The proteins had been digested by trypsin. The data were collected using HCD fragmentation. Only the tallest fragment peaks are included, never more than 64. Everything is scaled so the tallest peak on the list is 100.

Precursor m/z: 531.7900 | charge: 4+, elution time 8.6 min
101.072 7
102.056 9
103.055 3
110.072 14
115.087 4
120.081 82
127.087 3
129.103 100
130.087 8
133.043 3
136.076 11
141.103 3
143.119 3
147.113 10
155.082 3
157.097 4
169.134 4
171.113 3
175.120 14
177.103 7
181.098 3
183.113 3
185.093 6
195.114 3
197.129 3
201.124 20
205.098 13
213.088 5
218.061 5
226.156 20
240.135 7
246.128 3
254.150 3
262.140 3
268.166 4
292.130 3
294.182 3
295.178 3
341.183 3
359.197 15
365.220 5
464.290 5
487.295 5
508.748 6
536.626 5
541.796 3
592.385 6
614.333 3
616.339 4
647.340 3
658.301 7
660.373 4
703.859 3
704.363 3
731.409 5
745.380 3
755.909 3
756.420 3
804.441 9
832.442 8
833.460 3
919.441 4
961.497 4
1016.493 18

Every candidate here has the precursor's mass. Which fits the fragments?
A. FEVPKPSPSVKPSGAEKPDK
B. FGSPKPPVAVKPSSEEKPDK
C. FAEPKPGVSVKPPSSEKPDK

Option B, FGSPKPPVAVKPSSEEKPDK. Tally of matched b and y ions: 5 for A, 15 for B and 5 for C.

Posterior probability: 99%
Assigned peaks: 102.056 imm. E, 120.081 imm. F, 129.103 y1-H2O, 130.087 y1-NH3, 147.113 y1, 177.103 a2, 205.098 b2, 262.140 y2, 268.166 int PVA, 292.130 b3, 294.182 int PPV, 341.183 y3-H2O, 359.197 y3, 365.220 int PPVA, 464.290 int PPVAV, 487.295 y4, 508.748 y9 2+, 536.626 y15 3+, 592.385 int PPVAVK, 614.333 b6, 616.339 y5, 745.380 y6, 755.909 y14 2+, 804.441 y15 2+, 919.441 y8, 1016.493 y9